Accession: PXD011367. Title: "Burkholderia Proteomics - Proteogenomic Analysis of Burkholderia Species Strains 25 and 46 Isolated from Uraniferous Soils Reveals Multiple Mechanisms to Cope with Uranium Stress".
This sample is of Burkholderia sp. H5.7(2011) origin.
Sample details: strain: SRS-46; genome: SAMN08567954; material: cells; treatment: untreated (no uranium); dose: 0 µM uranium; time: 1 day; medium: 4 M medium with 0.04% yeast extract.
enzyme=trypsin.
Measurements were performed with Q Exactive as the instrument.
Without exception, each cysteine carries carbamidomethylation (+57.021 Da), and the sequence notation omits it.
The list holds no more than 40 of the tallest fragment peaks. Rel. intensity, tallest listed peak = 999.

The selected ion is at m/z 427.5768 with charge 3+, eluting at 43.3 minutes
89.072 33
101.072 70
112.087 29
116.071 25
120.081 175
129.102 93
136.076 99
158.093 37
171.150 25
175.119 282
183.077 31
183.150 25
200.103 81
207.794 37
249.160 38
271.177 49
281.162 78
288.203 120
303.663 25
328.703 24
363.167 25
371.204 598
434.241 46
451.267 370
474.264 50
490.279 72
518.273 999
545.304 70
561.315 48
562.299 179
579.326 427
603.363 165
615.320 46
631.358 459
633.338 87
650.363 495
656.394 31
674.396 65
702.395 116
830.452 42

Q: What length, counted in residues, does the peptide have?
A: The peptide has 10 residues.

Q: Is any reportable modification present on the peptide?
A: No, none.

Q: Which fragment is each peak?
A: y1 at 175.119, y2 at 288.203, y3 at 451.267, y4 at 579.326, y5 at 650.363, b3 at 371.204, b4 at 518.273, b5 at 631.358, b6 at 702.395, b7 at 830.452, y1-NH3 at 158.093, y2-NH3 at 271.177, y3-NH3 at 434.241, y4-H2O at 561.315, y4-NH3 at 562.299, y5-NH3 at 633.338, a4 at 490.279, a5 at 603.363, a6 at 674.396, internal AQ at 200.103, internal AQY at 363.167, immonium Q at 101.072, immonium R-NH3 at 112.087, immonium F at 120.081, immonium Y at 136.076

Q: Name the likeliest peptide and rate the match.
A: {"RVDFLAQYLR": 0.99}

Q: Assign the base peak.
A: The identity of the m/z 518.273 peak is b4: the first 4 residues (RVDF), charge 1+.

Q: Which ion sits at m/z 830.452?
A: m/z 830.452 is assigned as b7, that is, the first 7 residues (RVDFLAQ), charge 1+.

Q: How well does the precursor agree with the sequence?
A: A theoretical m/z of 427.5752 puts the error at +3.8 ppm.

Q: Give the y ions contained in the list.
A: y1, y2, y3, y4 and y5.